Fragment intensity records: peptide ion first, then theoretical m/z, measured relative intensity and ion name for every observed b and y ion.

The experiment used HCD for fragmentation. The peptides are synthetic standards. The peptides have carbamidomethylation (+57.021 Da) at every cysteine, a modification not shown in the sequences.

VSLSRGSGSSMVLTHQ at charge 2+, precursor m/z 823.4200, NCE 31
284.135=999 (y2)
1362.705=578 (b14)
385.183=484 (y3)
815.408=440 (y7)
1261.657=403 (b13)
750.385=343 (b15(2+))
1148.573=291 (b12)
498.267=255 (y4)
1049.504=216 (b11)
147.076=117 (y1)
574.790=95 (b12(2+))
525.256=52 (b11(2+))
918.464=48 (b10)
543.325=36 (b5)
728.376=35 (y6)
187.108=35 (b2)
631.332=32 (b13(2+))
1499.763=31 (b15)

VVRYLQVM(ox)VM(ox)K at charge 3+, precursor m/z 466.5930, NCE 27
639.320=999 (y5)
759.451=976 (b6)
540.252=943 (y4)
600.317=937 (y9(2+))
631.393=932 (b5)
649.852=924 (y10(2+))
393.217=411 (y3)
380.229=407 (b6(2+))
294.148=303 (y2)
518.309=295 (b4)
147.113=230 (y1)
320.164=221 (y5(2+))
199.144=197 (b2)
767.379=182 (y6)
355.245=146 (b3)
858.520=131 (b7)
316.200=128 (b5(2+))
503.281=90 (b8(2+))
429.763=85 (b7(2+))
259.658=56 (b4(2+))
270.630=55 (y4(2+))
1005.555=39 (b8)
626.333=28 (b10(2+))
384.193=25 (y6(2+))
1104.623=16 (b9)
178.126=16 (b3(2+))
440.735=15 (y7(2+))

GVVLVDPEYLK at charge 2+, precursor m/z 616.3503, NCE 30
649.356=999 (y5)
256.166=950 (b3)
863.451=697 (y7)
157.097=657 (b2)
976.535=613 (y8)
764.383=454 (y6)
369.250=275 (b4)
147.113=174 (y1)
1075.603=155 (y9)
260.197=98 (y2)
423.260=71 (y3)
468.318=40 (b5)

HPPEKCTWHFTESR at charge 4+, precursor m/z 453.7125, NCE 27
558.928=999 (y13(3+))
492.241=397 (y4)
639.310=321 (y5)
526.577=274 (y12(3+))
612.267=268 (y9(2+))
518.737=203 (b8(2+))
587.267=195 (b9(2+))
262.151=171 (y2)
789.362=170 (y12(2+))
235.119=169 (b2)
388.688=131 (y6(2+))
391.194=120 (y3)
461.214=117 (b4)
776.369=99 (y6)
532.251=80 (y8(2+))
408.514=55 (y9(3+))
320.158=51 (y5(2+))
676.314=46 (y10(2+))
481.728=43 (y7(2+))
740.836=40 (y11(2+))
375.174=34 (b6(2+))
451.212=33 (y10(3+))
175.119=33 (y1)
391.847=20 (b9(3+))
1036.467=18 (b8)
440.870=15 (b10(3+))

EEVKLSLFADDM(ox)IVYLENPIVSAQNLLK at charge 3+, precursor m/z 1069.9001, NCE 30
1082.657=999 (y10)
773.452=620 (y7)
872.520=444 (y8)
1196.700=350 (y11)
697.829=314 (b12(2+))
1325.742=313 (y12)
686.420=202 (y6)
624.311=177 (b11(2+))
1601.890=161 (y14)
946.524=148 (b8)
1438.826=143 (y13)
1394.651=138 (b12)
985.604=130 (y9)
599.340=125 (b5)
487.324=119 (y4)
799.456=118 (b7)
615.382=117 (y5)
259.092=117 (b2)
541.832=105 (y10(2+))
754.371=103 (b13(2+))
1247.615=101 (b11)
260.197=95 (y2)
1017.562=92 (b9)
147.113=89 (y1)
803.905=84 (b14(2+))
358.161=83 (b3)
1132.589=75 (b10)
1507.735=68 (b13)
1606.803=62 (b14)
373.281=54 (y3)
486.256=50 (b4)
885.437=30 (b15(2+))
598.854=24 (y11(2+))

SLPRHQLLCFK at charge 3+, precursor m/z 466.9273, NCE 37
599.829=999 (y9(2+))
294.181=712 (y2)
147.113=687 (y1)
454.212=625 (y3)
201.123=322 (b2)
567.296=274 (y4)
591.336=241 (b5)
680.380=168 (y5)
360.201=152 (b6(2+))
454.277=142 (b4)
945.497=140 (y7)
551.303=82 (y8(2+))
808.439=69 (y6)
416.743=65 (b7(2+))
473.252=58 (y7(2+))
719.395=37 (b6)

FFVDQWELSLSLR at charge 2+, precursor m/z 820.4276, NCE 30
295.144=999 (b2)
1246.643=902 (y10)
1003.557=828 (y8)
817.478=614 (y7)
1345.711=509 (y11)
575.351=435 (y5)
375.235=430 (y3)
688.435=425 (y6)
1131.616=345 (y9)
488.319=223 (y4)
175.119=155 (y1)
394.213=129 (b3)
288.203=115 (y2)
509.239=90 (b4)
952.420=40 (b7)
637.298=39 (b5)
823.377=35 (b6)
1492.779=31 (y12)

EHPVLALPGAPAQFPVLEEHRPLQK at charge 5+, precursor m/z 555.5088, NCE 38
647.351=999 (b6)
673.383=781 (y11(2+))
267.109=539 (b2)
575.322=497 (y9(2+))
576.314=402 (b5)
760.435=308 (b7)
778.468=305 (y6)
1036.553=249 (y8)
1149.637=246 (y9)
624.857=226 (y10(2+))
1345.759=225 (y11)
485.308=221 (y4)
907.511=215 (y7)
147.113=208 (y1)
463.230=205 (b4)
449.258=162 (y11(3+))
746.917=159 (y12(2+))
894.991=141 (y15(2+))
641.409=129 (y5)
846.465=126 (y14(2+))
577.322=119 (b12(2+))
985.547=108 (b10)
364.162=106 (b3)
389.738=105 (y6(2+))
324.179=82 (b6(2+))
1248.706=77 (y10)
518.780=73 (y8(2+))
454.259=51 (y7(2+))
596.997=47 (y15(3+))
275.171=40 (y2)

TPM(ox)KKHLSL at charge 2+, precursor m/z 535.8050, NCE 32
485.281=999 (y8(2+))
219.134=321 (y2)
426.742=277 (b7(2+))
470.258=240 (b8(2+))
436.755=199 (y7(2+))
725.467=176 (y6)
199.108=158 (b2)
469.277=150 (y4)
597.372=140 (y5)
872.502=127 (y7)
132.102=70 (y1)
332.218=57 (y3)
110.071=41 (immonium H)